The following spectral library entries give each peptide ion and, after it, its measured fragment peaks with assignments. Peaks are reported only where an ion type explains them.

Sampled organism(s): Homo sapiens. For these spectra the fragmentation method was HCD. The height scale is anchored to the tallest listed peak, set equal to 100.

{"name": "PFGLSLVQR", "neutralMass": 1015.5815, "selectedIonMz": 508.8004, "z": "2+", "mzs": [120.0815, 173.1292, 175.1197, 185.1655, 201.1243, 205.0979, 213.1602, 217.1344, 245.1294, 286.1526, 302.1508, 387.2407, 402.2478, 415.2363, 484.2565, 499.7958, 502.2672, 515.3325, 597.3431, 602.3640, 715.4482, 754.4570, 755.4495, 772.4708, 919.5398], "intensities": [6, 1, 8, 1, 3, 1, 1, 68, 28, 2, 24, 13, 9, 7, 3, 2, 2, 9, 1, 48, 10, 2, 2, 100, 39], "ann": ["imm. F", "internal-LS-28", "y(1)", "internal-LV-28", "internal-LS", "internal-FG", "internal-LV", "a(2)", "b(2)", "y(2)-17", "b(3)", "a(4)", "y(3)", "b(4)", "b(5)-18", "prec-18^2", "b(5)", "y(4)", "b(6)-18", "y(5)", "y(6)", "y(7)-18", "y(7)-17", "y(7)", "y(8)"]}
Certainty: near certain, 99%

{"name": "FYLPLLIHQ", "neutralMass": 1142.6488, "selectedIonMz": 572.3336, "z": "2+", "mzs": [110.0719, 120.0810, 130.0503, 136.0758, 147.0773, 183.1495, 211.1444, 251.1521, 283.1443, 284.1342, 311.1389, 324.2272, 360.7247, 397.2181, 437.3140, 510.3019, 574.3710, 623.3926, 720.4390, 833.5226], "intensities": [16, 55, 3, 55, 3, 11, 15, 3, 100, 43, 56, 18, 20, 7, 3, 11, 15, 4, 53, 18], "ann": ["imm. H", "imm. F", "y(1)-17", "imm. Y", "y(1)", "internal-LP-28", "internal-LP", "internal-IH", "a(2)", "y(2)", "b(2)", "internal-LPL", "y(6)^2", "y(3)", "internal-LPLL", "y(4)", "internal-PLLIH", "y(5)", "y(6)", "y(7)"]}
Certainty: near certain, 99%

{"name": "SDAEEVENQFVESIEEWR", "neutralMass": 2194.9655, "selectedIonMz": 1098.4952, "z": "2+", "mzs": [158.0932, 173.0927, 175.0719, 175.1196, 187.0719, 201.0878, 203.0670, 211.1082, 229.1201, 241.0824, 256.0934, 259.0932, 274.1041, 312.1201, 316.1152, 330.1308, 340.1518, 344.1734, 358.1624, 361.1994, 375.1530, 385.1365, 403.1472, 429.1994, 445.1569, 472.2326, 490.2429, 514.1790, 532.1906, 601.2729, 603.2649, 613.2490, 619.2859, 631.2595, 732.3719, 742.2910, 760.3024, 801.3912, 819.4025, 856.3359, 857.3226, 874.3487, 930.4337, 948.4453, 984.3964, 985.3790, 1002.4045, 1047.5142, 1089.9844, 1131.4681, 1132.4510, 1149.4734, 1176.5695, 1194.5834, 1231.5228, 1248.5430, 1304.6302, 1305.6208, 1322.6427, 1360.5684, 1377.5847, 1419.6630, 1436.6871, 1548.7122, 1565.7288, 1664.7986], "intensities": [4, 4, 3, 29, 3, 18, 11, 3, 6, 7, 4, 12, 14, 3, 5, 21, 7, 5, 8, 76, 3, 14, 15, 8, 6, 5, 46, 20, 31, 8, 7, 16, 96, 29, 26, 8, 15, 4, 94, 5, 8, 7, 13, 100, 3, 13, 16, 58, 5, 4, 11, 10, 3, 57, 7, 7, 3, 5, 13, 3, 4, 4, 22, 5, 22, 8], "ann": ["y(1)-17", "internal-AE-28", "a(2)", "y(1)", "internal-DA", "internal-AE", "b(2)", "internal-EV-18", "internal-EV", "internal-EE-18", "b(3)-18", "internal-EE", "b(3)", "internal-AEE-18", "internal-DAE", "internal-AEE", "internal-EEV-18", "y(2)-17", "internal-EEV", "y(2)", "a(4)", "b(4)-18", "b(4)", "internal-AEEV", "internal-DAEE", "y(3)-18", "y(3)", "b(5)-18", "b(5)", "y(4)-18", "a(6)", "b(6)-18", "y(4)", "b(6)", "y(5)", "b(7)-18", "b(7)", "y(6)-18", "y(6)", "b(8)-18", "b(8)-17", "b(8)", "y(7)-18", "y(7)", "b(9)-18", "b(9)-17", "b(9)", "y(8)", "prec-17^2", "b(10)-18", "b(10)-17", "b(10)", "y(9)-18", "y(9)", "b(11)-17", "b(11)", "y(10)-18", "y(10)-17", "y(10)", "b(12)-17", "b(12)", "y(11)-17", "y(11)", "y(12)-17", "y(12)", "y(13)"]}
Certainty: near certain, 99%

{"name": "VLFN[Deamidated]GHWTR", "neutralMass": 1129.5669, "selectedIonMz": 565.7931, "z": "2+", "mzs": [110.0722, 120.0817, 158.0932, 159.0935, 175.1195, 185.1660, 195.0896, 213.1609, 233.1655, 261.1611, 276.1684, 300.1573, 310.1158, 328.6686, 386.1844, 459.7140, 462.2485, 516.2590, 599.3116, 656.3319, 771.3569, 918.4284, 1031.5140], "intensities": [30, 66, 4, 3, 35, 90, 6, 32, 7, 5, 14, 4, 5, 5, 4, 26, 37, 4, 13, 100, 59, 87, 12], "ann": ["imm. H", "imm. F", "y(1)-17", "imm. W", "y(1)", "a(2)", "internal-GH", "b(2)", "internal-LF-28", "internal-LF", "y(2)", "y(4)^2", "internal-N[Deamidated]GH", "y(5)^2", "y(6)^2", "y(7)^2", "y(3)", "y(8)^2", "y(4)", "y(5)", "y(6)", "y(7)", "y(8)"]}
Certainty: near certain, 99%

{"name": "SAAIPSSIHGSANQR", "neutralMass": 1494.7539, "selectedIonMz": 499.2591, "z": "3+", "mzs": [110.0717, 131.0815, 157.0971, 157.1333, 159.0762, 167.0815, 175.1190, 185.0920, 185.1277, 195.0881, 212.1036, 216.0983, 230.1133, 251.1497, 254.1133, 272.1241, 298.1746, 303.1765, 315.2026, 343.1971, 376.1830, 385.1877, 417.2183, 441.7265, 476.2420, 485.2463, 488.2585, 519.7534, 520.2566, 522.2667, 528.7639, 568.2823, 575.2922, 577.2889, 615.2892, 632.3097, 752.3442, 769.3682, 882.4523, 1056.5184], "intensities": [18, 60, 9, 19, 81, 4, 9, 42, 2, 3, 2, 3, 92, 3, 34, 15, 2, 2, 17, 3, 8, 48, 4, 2, 7, 9, 7, 2, 3, 12, 14, 7, 13, 58, 3, 100, 3, 72, 4, 4], "ann": ["imm. H", "a(2)", "internal-PS-28", "internal-AI-28", "b(2)", "internal-PS-18", "y(1)", "internal-PS", "internal-AI", "internal-HG", "b(3)-18", "internal-GSA", "b(3)", "internal-IH", "internal-PSS-18", "internal-PSS", "internal-IPS", "y(2)", "a(4)", "b(4)", "y(7)-18^2", "y(7)^2", "y(3)", "y(8)^2", "y(9)-18^2", "y(9)^2", "y(4)", "y(10)-18^2", "y(10)-18^2 isotope", "internal-PSSIH", "y(10)^2", "y(11)-18^2", "y(5)", "y(11)^2", "y(6)-17", "y(6)", "y(7)-17", "y(7)", "y(8)", "y(10)"]}
Certainty: near certain, 99%